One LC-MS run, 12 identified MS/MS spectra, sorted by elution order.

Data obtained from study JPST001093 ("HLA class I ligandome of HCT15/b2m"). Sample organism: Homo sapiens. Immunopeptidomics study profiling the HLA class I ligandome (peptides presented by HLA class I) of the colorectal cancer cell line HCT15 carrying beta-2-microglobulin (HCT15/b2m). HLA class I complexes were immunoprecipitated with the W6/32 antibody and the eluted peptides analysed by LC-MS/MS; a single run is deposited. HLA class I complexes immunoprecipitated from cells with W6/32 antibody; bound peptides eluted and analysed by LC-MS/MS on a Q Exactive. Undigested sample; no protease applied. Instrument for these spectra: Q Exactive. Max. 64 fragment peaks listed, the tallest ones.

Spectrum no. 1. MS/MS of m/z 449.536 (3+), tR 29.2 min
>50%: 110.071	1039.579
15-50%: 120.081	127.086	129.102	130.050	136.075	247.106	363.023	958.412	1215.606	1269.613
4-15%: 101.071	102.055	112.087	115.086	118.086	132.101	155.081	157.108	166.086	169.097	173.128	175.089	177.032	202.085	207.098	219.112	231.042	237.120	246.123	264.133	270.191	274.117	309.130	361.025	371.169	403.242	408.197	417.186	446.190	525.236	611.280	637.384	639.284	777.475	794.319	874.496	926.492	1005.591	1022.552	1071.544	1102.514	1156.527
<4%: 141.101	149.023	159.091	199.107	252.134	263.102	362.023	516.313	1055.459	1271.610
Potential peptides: {"QYPPGYSHHNF": "probable"}
PTMs: none
Assigned peaks: 101.071 (a1) | 110.071 (immonium H) | 120.081 (immonium F) | 136.075 (immonium Y) | 166.086 (y1) | 252.134 (internal PPG) | 263.102 (y2-NH3) | 264.133 (a2) | 274.117 (b2-H2O) | 371.169 (b3-H2O) | 417.186 (y3) | 525.236 (b5-H2O) | 639.284 (internal PPGYSH) | 958.412 (y8) | 1055.459 (y9)

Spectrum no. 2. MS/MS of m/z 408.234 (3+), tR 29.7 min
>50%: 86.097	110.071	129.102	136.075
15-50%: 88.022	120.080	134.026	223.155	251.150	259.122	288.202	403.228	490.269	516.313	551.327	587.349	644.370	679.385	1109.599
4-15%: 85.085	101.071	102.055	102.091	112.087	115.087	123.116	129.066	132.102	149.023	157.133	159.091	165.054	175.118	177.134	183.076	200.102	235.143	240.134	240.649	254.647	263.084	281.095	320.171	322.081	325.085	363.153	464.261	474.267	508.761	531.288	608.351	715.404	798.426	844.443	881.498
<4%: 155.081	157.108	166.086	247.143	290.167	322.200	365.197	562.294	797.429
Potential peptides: {"HLKEAGALDRL": "confident"}
PTMs: none
Assigned peaks: 86.097 (immonium L/I) | 101.071 (internal AG-CO) | 102.055 (immonium E) | 110.071 (immonium H) | 112.087 (immonium R-NH3) | 129.066 (internal AG) | 132.102 (y1) | 200.102 (internal AGA) | 223.155 (a2) | 251.150 (b2) | 254.647 (b4++) | 288.202 (y2) | 290.167 (b5++) | 403.228 (y3) | 516.313 (y4) | 562.294 (b5-NH3) | 587.349 (y5) | 644.370 (y6) | 715.404 (y7) | 844.443 (y8)

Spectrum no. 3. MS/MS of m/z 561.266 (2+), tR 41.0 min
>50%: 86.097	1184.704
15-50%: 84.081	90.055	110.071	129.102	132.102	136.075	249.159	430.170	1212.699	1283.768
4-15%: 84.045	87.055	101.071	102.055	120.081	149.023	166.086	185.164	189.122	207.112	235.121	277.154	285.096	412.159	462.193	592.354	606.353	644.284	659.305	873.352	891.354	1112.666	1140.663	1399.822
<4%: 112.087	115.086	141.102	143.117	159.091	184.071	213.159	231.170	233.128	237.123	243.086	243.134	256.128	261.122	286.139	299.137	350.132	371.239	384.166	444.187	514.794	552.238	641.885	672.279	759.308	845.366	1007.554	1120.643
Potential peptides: {"EYHPYSNVL": "probable"}
PTMs: none
Assigned peaks: 84.045 (immonium E-H2O) | 86.097 (immonium L/I) | 87.055 (immonium N) | 102.055 (a1) | 110.071 (immonium H) | 132.102 (y1) | 136.075 (immonium Y) | 213.159 (y2-H2O) | 231.170 (y2) | 412.159 (b3-H2O) | 430.170 (b3) | 672.279 (b5-H2O) | 759.308 (b6-H2O) | 873.352 (b7-H2O) | 891.354 (b7)

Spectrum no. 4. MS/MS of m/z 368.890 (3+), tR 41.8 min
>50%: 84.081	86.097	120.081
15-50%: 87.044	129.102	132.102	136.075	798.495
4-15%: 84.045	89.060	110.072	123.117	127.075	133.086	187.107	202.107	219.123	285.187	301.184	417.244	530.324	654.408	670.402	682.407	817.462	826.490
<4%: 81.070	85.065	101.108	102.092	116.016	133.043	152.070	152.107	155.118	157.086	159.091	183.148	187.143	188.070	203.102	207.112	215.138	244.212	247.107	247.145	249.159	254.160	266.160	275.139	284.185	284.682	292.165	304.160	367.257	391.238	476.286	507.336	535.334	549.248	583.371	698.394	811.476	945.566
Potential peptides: {"KYAPRPIFI": "probable"}
PTMs: none
Assigned peaks: 84.081 (immonium K-NH3) | 86.097 (immonium L/I) | 101.108 (a1) | 120.081 (immonium F) | 132.102 (y1) | 136.075 (immonium Y) | 275.139 (b2-NH3) | 292.165 (b2) | 798.495 (a7) | 826.490 (b7)

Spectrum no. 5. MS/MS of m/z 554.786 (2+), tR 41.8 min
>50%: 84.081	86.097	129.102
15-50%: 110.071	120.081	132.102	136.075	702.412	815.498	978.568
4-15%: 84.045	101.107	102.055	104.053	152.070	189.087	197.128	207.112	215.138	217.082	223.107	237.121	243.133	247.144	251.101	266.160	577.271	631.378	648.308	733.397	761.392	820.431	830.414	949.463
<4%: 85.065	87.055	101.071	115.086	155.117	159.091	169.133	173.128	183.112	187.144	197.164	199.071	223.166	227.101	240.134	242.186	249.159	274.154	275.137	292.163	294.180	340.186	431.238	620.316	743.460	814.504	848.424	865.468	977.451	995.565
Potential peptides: {"RYQEALSEL": "confident"}
PTMs: none
Assigned peaks: 84.045 (immonium E-H2O) | 86.097 (immonium L/I) | 101.071 (immonium Q) | 102.055 (immonium E) | 132.102 (y1) | 136.075 (immonium Y) | 243.133 (y2-H2O) | 577.271 (b4) | 620.316 (a5) | 648.308 (b5) | 733.397 (a6) | 761.392 (b6) | 820.431 (a7) | 830.414 (b7-H2O) | 848.424 (b7)

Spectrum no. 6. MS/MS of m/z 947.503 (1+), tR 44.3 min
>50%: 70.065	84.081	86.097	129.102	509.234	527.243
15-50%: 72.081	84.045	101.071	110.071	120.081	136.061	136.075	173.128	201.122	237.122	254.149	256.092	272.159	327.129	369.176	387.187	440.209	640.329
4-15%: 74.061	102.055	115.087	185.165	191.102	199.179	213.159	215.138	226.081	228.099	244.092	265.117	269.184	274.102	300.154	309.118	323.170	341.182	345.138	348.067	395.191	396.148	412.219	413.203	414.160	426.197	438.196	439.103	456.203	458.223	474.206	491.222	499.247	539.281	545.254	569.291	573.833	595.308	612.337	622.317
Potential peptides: {"SLADGTIVTA": "confident"}
PTMs: none
Assigned peaks: 72.081 (immonium V) | 74.061 (immonium T) | 86.097 (immonium L/I) | 173.128 (a2) | 191.102 (y2) | 201.122 (b2) | 244.092 (internal ADG) | 256.092 (internal DGT-H2O) | 272.159 (b3) | 274.102 (internal DGT) | 300.154 (internal LAD) | 345.138 (internal ADGT) | 387.187 (b4) | 426.197 (b5-H2O) | 527.243 (b6-H2O) | 545.254 (b6) | 640.329 (b7-H2O)

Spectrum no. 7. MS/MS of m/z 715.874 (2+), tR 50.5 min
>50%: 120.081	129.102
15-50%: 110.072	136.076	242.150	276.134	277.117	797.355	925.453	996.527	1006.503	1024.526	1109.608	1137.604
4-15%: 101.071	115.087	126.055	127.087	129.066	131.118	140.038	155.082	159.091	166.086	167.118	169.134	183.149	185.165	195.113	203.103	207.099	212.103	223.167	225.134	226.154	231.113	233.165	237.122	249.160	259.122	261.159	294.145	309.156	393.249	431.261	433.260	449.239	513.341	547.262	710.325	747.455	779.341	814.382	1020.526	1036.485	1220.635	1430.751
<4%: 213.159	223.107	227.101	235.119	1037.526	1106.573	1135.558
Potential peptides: {"RFNEYSKVLQF": "confident"}
PTMs: none
Assigned peaks: 101.071 (immonium Q) | 120.081 (immonium F) | 136.076 (immonium Y) | 166.086 (y1) | 276.134 (y2-H2O) | 277.117 (y2-NH3) | 294.145 (y2) | 547.262 (b4) | 710.325 (b5) | 779.341 (b6-H2O) | 797.355 (b6) | 925.453 (b7) | 996.527 (a8) | 1006.503 (b8-H2O) | 1024.526 (b8) | 1109.608 (a9) | 1137.604 (b9)

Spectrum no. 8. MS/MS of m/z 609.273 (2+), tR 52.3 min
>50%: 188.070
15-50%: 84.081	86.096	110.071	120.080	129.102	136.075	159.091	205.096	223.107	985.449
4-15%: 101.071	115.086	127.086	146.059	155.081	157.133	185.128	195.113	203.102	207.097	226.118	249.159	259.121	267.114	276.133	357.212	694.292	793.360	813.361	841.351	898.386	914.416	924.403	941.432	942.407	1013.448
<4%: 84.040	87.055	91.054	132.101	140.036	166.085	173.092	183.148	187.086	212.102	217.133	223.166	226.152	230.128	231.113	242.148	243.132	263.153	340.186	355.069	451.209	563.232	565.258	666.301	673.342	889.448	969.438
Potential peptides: {"MYRNEFTAW": "confident"}
PTMs: none
Assigned peaks: 87.055 (immonium N) | 120.080 (immonium F) | 136.075 (immonium Y) | 159.091 (immonium W) | 187.086 (y1-H2O) | 205.096 (y1) | 267.114 (a2) | 276.133 (y2) | 451.209 (b3) | 565.258 (b4) | 666.301 (a5) | 694.292 (b5) | 813.361 (a6) | 841.351 (b6) | 914.416 (a7) | 924.403 (b7-H2O) | 942.407 (b7) | 985.449 (a8) | 1013.448 (b8)

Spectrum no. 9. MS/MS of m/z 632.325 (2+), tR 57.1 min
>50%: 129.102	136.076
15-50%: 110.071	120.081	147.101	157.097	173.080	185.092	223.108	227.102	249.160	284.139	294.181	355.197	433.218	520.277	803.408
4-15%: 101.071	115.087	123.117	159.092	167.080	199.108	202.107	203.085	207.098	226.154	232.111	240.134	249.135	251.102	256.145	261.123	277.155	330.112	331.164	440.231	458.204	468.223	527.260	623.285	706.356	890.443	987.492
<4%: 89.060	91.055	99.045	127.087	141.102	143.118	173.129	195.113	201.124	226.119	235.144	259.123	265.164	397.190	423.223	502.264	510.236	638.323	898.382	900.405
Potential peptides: {"IYPSPWPEKF": "confident"}
PTMs: none
Assigned peaks: 120.081 (immonium F) | 136.076 (immonium Y) | 159.092 (immonium W) | 249.160 (a2) | 277.155 (b2) | 294.181 (y2) | 355.197 (internal PEK) | 423.223 (y3) | 468.223 (internal PSPW) | 502.264 (y4-H2O) | 510.236 (internal PWPE) | 520.277 (y4) | 706.356 (y5) | 803.408 (y6) | 890.443 (y7) | 987.492 (y8)

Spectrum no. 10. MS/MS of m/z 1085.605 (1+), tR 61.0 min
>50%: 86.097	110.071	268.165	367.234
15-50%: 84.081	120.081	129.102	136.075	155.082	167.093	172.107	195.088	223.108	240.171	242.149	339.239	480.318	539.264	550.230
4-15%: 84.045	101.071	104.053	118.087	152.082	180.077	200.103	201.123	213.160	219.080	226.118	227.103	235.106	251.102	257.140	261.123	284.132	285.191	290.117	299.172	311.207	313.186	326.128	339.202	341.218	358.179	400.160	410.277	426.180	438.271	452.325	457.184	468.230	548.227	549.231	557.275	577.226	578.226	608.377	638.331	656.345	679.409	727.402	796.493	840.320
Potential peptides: {"SMAPGLVIQAV": "probable"}
PTMs: none
Assigned peaks: 84.045 (immonium Q-NH3) | 86.097 (immonium L/I) | 101.071 (immonium Q) | 104.053 (immonium M) | 118.087 (y1) | 219.080 (b2) | 290.117 (b3) | 299.172 (y3-H2O) | 426.180 (b5-H2O) | 539.264 (b6-H2O) | 557.275 (b6) | 638.331 (b7-H2O) | 656.345 (b7) | 796.493 (y8)

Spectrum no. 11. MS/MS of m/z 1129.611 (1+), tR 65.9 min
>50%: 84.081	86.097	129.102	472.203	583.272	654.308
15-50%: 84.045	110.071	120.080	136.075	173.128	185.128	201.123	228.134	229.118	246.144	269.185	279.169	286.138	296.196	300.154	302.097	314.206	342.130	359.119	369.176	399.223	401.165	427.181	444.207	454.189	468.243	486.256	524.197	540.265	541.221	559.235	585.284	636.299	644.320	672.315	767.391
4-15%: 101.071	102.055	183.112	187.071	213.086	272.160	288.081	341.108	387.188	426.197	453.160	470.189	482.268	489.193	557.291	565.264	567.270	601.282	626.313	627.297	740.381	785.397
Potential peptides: {"SLLGDDALVQV": "confident"}
PTMs: none
Assigned peaks: 84.045 (immonium Q-NH3) | 86.097 (immonium L/I) | 101.071 (immonium Q) | 173.128 (a2) | 201.123 (b2) | 228.134 (y2-H2O) | 246.144 (y2) | 286.138 (internal LGD) | 288.081 (internal GDD) | 300.154 (internal DAL) | 302.097 (internal DDA) | 314.206 (b3) | 359.119 (internal GDDA) | 399.223 (internal LLGD) | 401.165 (internal LGDD) | 468.243 (b5-H2O) | 486.256 (b5) | 583.272 (b6-H2O) | 601.282 (b6) | 644.320 (a7) | 654.308 (b7-H2O) | 672.315 (b7) | 767.391 (b8-H2O) | 785.397 (b8)

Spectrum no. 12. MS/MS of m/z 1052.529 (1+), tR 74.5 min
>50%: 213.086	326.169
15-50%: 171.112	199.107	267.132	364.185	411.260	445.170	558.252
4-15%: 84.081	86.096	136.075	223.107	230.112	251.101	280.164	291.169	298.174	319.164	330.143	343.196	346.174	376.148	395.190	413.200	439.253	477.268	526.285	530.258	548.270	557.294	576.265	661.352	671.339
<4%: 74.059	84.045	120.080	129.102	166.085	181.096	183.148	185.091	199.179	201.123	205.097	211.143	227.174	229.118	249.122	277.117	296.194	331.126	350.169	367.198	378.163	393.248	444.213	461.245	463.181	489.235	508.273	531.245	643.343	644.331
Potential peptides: {"SYPDLLPTF": "confident"}
PTMs: none
Assigned peaks: 74.059 (immonium T) | 86.096 (immonium L/I) | 120.080 (immonium F) | 136.075 (immonium Y) | 166.085 (y1) | 223.107 (a2) | 249.122 (y2-H2O) | 251.101 (b2) | 267.132 (y2) | 326.169 (internal PDL) | 346.174 (y3-H2O) | 364.185 (y3) | 376.148 (internal YPD) | 439.253 (internal PDLL) | 445.170 (b4-H2O) | 463.181 (b4) | 477.268 (y4) | 489.235 (internal YPDL) | 548.270 (a5) | 558.252 (b5-H2O) | 576.265 (b5) | 671.339 (b6-H2O)